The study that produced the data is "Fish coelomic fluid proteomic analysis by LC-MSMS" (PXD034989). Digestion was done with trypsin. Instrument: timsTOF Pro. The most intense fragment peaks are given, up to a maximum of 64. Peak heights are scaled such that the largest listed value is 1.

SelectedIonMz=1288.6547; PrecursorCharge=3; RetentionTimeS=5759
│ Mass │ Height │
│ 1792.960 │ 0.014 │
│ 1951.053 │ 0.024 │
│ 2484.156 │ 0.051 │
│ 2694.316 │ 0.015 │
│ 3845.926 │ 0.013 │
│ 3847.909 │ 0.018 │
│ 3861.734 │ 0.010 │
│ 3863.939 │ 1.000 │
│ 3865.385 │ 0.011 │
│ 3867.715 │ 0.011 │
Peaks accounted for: 1951.053: y18 | 2484.156: b24 | 2694.316: b26 | 3863.939: prec
Possible identities:
- IQEMGGTVEFADVGTHQLPSGETVPLPPVILAEFER | weak, 60%
Measured neutral mass: 3862.942 Da